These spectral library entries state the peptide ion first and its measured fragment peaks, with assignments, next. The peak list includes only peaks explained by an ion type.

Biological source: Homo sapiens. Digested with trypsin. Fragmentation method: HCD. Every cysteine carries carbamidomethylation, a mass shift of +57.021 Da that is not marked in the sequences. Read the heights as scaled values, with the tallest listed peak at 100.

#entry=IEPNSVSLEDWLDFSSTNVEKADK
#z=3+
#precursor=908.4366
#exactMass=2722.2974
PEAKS
[102.055, 16] [immonium E],[120.081, 76] [immonium F]
[129.102, 45] [y1-H2O],[147.113, 24] [y1]
[159.091, 42] [immonium W],[215.138, 100] [a2]
[243.132, 53] [b2],[281.123, 19] [internal PNS-H2O]
[299.134, 42] [internal PNS],[333.174, 24] [y3]
[340.186, 17] [b3],[398.204, 26] [internal PNSV]
[461.276, 20] [y4],[590.322, 18] [y5]
[727.361, 20] [b7],[820.404, 18] [y14^2+]
[827.732, 39] [y22^3+],[904.463, 20] [y8]
[942.436, 24] [y16^2+],[973.489, 76] [y9-H2O]
[991.503, 32] [y9],[1042.497, 72] [y18^2+]
[1078.531, 41] [y10],[1135.545, 31] [y20^2+]
[1225.597, 26] [y11],[1241.100, 37] [y22^2+]
[1340.628, 49] [y12]
Est. probability: 99%

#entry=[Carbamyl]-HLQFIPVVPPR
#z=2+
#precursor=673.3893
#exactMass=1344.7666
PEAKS
[110.072, 77] [immonium H],[112.087, 16] [immonium R-NH3]
[120.081, 27] [immonium F],[153.077, 41] [a1]
[158.092, 5] [y1-NH3],[175.119, 44] [y1]
[181.072, 61] [b1],[197.129, 5] [internal PV]
[242.148, 10] [internal LQ],[294.155, 51] [b2]
[352.197, 32] [y3-NH3],[369.224, 38] [y3]
[389.215, 12] [internal LQF],[405.187, 42] [b3-NH3]
[422.214, 7] [b3],[552.259, 20] [b4-NH3]
[569.283, 13] [b4],[664.415, 100] [y6]
[777.495, 30] [y7],[924.569, 41] [y8]
[1035.602, 6] [y9-NH3],[1052.625, 36] [y9]
[1165.703, 24] [y10]
Est. probability: 99%